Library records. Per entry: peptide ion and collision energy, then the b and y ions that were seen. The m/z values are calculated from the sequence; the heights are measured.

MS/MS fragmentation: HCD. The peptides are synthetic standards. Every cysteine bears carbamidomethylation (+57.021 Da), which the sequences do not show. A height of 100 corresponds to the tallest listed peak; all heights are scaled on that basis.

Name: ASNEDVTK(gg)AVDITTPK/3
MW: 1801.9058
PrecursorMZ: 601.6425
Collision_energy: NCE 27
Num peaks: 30
147.113 10 y1
159.076 17 b2
244.166 37 y2
273.119 3 b3
345.213 15 y3
387.224 4 y7^2+
402.162 6 b4
446.261 19 y4
480.225 4 b8^2+
515.744 4 b9^2+
517.189 7 b5
543.811 23 y9^2+
559.345 22 y5
594.335 32 y10^2+
616.257 10 b6
643.869 6 y11^2+
674.372 100 y6
701.383 13 y12^2+
717.305 7 b7
765.904 16 y13^2+
773.440 50 y7
780.381 6 b14^2+
822.926 26 y14^2+
844.477 59 y8
866.442 16 y15^2+
959.443 5 b8
1030.480 16 b9
1086.615 6 y9
1187.663 9 y10
1286.731 3 y11

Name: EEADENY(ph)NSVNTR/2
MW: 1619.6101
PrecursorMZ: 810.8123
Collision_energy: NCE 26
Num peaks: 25
175.119 11 y1
259.092 28 b2
276.167 32 y2
330.130 15 b3
390.210 100 y3
445.157 12 b4
489.278 32 y4
524.216 4 y8^2+
574.199 8 b5
576.310 50 y5
588.738 9 y9^2+
646.251 23 y10^2+
681.770 50 y11^2+
688.242 7 b6
690.353 76 y6
746.291 3 y12^2+
931.272 8 b7
933.383 54 y7
1045.315 4 b8
1047.426 86 y8
1132.347 4 b9
1176.468 21 y9
1231.415 3 b10
1291.495 41 y10
1362.532 24 y11

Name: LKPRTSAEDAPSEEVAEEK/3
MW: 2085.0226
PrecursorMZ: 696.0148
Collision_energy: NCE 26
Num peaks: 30
147.113 2 y1
242.186 14 b2
276.155 5 y2
405.198 2 y3
442.253 4 b8^2+
476.235 6 y4
499.767 9 b9^2+
509.240 67 y9^2+
535.285 31 b10^2+
544.759 7 y10^2+
575.304 5 y5
583.812 5 b11^2+
627.328 2 b12^2+
691.849 2 b13^2+
704.346 6 y6
754.457 2 b7
756.370 5 b14^2+
805.905 2 b15^2+
833.389 7 y7
841.423 2 b16^2+
883.500 3 b8
905.945 2 b17^2+
920.421 15 y8
922.929 100 y17^2+
970.466 1 b18^2+
998.527 13 b9
1017.474 49 y9
1069.564 38 b10
1088.511 5 y10
1203.538 4 y11

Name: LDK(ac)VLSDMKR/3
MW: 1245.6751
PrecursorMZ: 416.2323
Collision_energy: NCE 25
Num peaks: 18
175.119 6 y1
217.631 25 y3^2+
229.118 11 b2
275.144 2 y4^2+
303.214 6 y2
318.660 11 y5^2+
375.202 15 y6^2+
399.224 17 b3
424.737 18 y7^2+
434.254 9 y3
498.292 15 b4
509.789 54 y8^2+
549.281 10 y4
567.303 100 y9^2+
611.376 4 b5
636.313 34 y5
749.397 39 y6
848.466 19 y7

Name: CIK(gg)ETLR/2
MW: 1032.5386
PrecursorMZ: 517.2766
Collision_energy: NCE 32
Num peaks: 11
175.119 32 y1
274.122 14 b2
288.203 11 y2
380.719 8 y5^2+
389.251 18 y3
437.261 7 y6^2+
516.260 15 b3
518.293 58 y4
760.431 100 y5
859.434 2 b6
873.515 9 y6

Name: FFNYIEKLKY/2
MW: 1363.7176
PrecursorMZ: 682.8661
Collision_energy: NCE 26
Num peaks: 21
182.081 19 y1
295.144 79 b2
310.176 53 y2
409.187 66 b3
423.260 14 y3
478.776 4 y7^2+
535.798 59 y8^2+
551.355 28 y4
572.250 33 b4
592.329 65 b9^2+
609.332 49 y9^2+
680.398 52 y5
685.334 14 b5
793.482 62 y6
814.377 9 b6
942.472 7 b7
956.545 48 y7
1055.556 64 b8
1070.588 100 y8
1183.651 4 b9
1217.656 8 y9